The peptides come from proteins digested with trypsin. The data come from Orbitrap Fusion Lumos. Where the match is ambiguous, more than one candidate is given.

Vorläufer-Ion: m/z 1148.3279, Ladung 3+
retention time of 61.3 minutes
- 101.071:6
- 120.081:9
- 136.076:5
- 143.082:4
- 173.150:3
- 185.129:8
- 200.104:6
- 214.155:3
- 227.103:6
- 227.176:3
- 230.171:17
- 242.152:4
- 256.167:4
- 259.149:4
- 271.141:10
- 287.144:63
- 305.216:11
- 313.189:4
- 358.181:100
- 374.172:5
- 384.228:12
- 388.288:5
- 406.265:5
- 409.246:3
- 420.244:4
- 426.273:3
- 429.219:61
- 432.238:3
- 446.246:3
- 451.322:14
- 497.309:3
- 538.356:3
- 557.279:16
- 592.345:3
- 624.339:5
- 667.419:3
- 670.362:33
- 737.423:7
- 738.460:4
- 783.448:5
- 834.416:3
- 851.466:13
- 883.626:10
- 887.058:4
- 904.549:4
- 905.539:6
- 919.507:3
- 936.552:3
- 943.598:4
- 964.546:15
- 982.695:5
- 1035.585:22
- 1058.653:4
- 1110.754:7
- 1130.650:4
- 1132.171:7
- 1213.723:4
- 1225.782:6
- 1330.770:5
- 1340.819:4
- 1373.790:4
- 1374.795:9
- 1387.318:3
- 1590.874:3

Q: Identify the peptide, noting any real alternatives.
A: [Acetyl]-MIAAQLLAYYFTELK[TMTpro]DDQVK[TMTpro]K[TMTpro] 99%

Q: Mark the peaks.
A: 101.07 imm. Q, 120.08 imm. F, 136.08 imm. Y, 143.08 int(AA), 185.13 int(IA), 200.10 int(AQ), 214.16 int(QL-CO), 227.18 int(LL), 242.15 int(QL), 256.17 int(IAA), 259.15 a2, 271.14 int(AAQ), 287.14 b2, 305.22 tag ion, 313.19 int(AQL), 358.18 b3, 384.23 int(IAAQ), 426.27 int(AQLL), 429.22 b4, 451.32 y1, 557.28 b5, 670.36 b6, 783.45 b7, 883.63 y2, 887.06 y7++, 943.60 y8++, 982.70 y3, 1058.65 y10++, 1110.75 y4, 1213.72 y12++, 1225.78 y5, 1330.77 y14++, 1340.82 y6, 1387.32 y15++

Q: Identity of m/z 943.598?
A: m/z 943.598 represents y8++, namely the last 8 residues (LKDDQVKK), charge 2+.

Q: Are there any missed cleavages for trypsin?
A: Total missed: 2 (after K15 and K20).